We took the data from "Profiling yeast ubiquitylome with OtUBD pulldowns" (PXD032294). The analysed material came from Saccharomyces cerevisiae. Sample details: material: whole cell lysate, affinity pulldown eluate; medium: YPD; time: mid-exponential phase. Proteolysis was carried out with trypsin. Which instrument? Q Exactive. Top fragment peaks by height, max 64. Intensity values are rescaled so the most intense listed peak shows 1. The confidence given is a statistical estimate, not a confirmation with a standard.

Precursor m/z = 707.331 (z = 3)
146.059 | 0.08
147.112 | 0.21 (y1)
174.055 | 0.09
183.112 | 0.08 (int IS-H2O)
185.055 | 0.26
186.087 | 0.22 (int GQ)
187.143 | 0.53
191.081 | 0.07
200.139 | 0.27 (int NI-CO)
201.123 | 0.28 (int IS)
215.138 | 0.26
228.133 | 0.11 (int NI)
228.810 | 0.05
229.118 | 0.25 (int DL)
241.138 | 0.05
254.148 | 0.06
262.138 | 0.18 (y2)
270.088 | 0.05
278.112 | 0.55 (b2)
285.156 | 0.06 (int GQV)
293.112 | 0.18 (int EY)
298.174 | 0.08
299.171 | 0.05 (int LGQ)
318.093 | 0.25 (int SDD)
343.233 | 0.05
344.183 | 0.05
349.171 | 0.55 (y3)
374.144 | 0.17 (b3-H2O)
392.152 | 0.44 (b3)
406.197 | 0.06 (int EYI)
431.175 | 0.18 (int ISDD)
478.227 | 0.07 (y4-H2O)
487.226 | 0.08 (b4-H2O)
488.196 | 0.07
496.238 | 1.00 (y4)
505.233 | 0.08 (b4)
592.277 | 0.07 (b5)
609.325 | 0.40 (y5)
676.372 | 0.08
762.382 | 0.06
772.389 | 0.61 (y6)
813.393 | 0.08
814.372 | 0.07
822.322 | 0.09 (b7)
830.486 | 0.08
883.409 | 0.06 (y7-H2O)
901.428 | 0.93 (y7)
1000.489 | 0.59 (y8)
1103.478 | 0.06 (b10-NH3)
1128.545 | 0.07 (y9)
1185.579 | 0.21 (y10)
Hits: {"SW(+3.99)NISDDLGQVEYIFSDK": "high"}
PTMs: oxidation to kynurenine on W2; Chemical formula: C94H138N22O34; Intensity explained: 80%; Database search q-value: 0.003; Source protein: Phospholipid-transporting ATPase DNF1 (DNF1, P32660); Protein positions: 651-668; Organism: Saccharomyces cerevisiae; Order not shown by the fragments: S1-W2